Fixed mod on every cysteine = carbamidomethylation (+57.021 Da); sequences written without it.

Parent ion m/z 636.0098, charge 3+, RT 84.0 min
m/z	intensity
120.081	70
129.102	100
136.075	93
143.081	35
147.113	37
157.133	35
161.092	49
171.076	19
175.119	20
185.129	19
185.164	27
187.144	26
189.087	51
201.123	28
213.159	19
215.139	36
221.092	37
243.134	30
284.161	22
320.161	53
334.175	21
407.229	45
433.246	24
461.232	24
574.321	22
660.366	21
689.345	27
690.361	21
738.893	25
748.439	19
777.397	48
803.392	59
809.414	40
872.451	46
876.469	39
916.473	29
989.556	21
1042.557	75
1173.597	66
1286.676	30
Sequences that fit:
  YKTLIELELNDIENAK [0.90]
Mods: none
Chemical formula: C85H140N20O29
Theoretical neutral mass: 1905.0095 Da
Mass error: -1.0 ppm
Share of listed intensity explained: 28%
Backbone bonds with an ion: 6 of 15
Taxon: Fervidobacterium pennivorans
Order taken from the database: Y1-E8, E13-A15
Ion assignments: 129.102 y1-H2O, 136.075 imm. Y, 147.113 y1, 201.123 y2-NH3, 461.232 y4, 574.321 y5, 689.345 y6, 803.392 y7, 916.473 y8

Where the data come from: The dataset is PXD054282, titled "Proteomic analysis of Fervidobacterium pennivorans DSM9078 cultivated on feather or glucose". Sample source (organism): Fervidobacterium pennivorans DSM 9078. Sample details: strain: DSM 9078; genome: CP003260. The proteins were cleaved with trypsin. Spectra from Orbitrap Exploris 480.